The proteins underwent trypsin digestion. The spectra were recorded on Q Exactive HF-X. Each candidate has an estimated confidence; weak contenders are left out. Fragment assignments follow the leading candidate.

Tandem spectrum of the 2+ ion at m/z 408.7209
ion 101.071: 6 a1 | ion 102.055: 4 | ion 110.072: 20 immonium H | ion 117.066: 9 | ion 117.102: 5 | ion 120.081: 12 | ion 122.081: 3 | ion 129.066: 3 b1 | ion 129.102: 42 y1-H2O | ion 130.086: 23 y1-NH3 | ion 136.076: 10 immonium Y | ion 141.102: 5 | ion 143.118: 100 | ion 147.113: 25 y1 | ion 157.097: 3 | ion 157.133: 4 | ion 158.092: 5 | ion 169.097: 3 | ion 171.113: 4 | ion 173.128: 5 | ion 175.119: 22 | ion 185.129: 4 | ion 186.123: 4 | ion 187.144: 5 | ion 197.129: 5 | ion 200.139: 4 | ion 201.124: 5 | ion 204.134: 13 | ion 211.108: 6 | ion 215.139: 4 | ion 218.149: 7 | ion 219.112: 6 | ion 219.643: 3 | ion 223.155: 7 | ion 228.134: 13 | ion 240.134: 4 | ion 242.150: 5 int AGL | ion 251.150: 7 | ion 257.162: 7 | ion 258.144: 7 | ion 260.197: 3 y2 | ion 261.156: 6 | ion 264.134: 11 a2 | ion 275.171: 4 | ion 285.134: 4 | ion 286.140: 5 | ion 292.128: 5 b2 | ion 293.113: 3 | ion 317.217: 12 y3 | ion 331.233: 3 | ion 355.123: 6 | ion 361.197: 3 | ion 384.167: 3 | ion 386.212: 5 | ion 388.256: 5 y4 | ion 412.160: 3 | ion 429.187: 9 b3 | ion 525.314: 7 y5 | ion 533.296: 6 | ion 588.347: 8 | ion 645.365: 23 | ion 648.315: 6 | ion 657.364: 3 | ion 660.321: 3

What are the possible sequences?
(cam)-AYHAGLK, fairly confident, 85%

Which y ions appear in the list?
y1, y2, y3, y4 and y5.

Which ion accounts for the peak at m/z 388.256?
The ion y4 accounts for m/z 388.256: the last 4 residues (AGLK), charge 1+.

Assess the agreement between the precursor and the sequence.
theoretical_mz=408.7218; error=-2.1 ppm.

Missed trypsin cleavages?
Missed cleavages: none.